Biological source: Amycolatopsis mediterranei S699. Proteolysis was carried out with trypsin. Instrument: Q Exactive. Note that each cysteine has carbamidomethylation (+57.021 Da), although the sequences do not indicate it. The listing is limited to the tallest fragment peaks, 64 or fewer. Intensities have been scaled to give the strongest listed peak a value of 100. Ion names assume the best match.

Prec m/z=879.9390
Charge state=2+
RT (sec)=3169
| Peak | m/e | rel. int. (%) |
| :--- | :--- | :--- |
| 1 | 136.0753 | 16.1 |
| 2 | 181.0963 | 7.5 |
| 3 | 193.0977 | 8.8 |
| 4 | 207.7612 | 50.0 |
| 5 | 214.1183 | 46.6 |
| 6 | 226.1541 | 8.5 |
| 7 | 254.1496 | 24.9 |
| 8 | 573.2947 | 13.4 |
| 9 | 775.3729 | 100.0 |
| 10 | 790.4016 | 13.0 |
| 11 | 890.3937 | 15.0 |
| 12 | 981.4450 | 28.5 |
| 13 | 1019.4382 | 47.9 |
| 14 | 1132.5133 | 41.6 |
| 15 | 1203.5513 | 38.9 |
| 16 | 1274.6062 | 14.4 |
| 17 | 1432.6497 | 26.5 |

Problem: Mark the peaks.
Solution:
* 775.3729 = y6
* 890.3937 = y7
* 1019.4382 = y8
* 1132.5133 = y9
* 1203.5513 = y10
* 1274.6062 = y11
* 1432.6497 = y13
* 214.1183 = b2

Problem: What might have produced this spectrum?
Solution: VNLGTAALEDPEWTSR, 0.99

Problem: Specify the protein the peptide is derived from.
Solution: 1-(5-phosphoribosyl)-5-[(5-phosphoribosylamino)methylideneamino] imidazole-4-carboxamide isomerase (hisA, A0A9R0NUA8), residues 100 to 115.

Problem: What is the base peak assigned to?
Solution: What appears at m/z 775.3729 is y6, namely the last 6 residues (PEWTSR), charge 1+.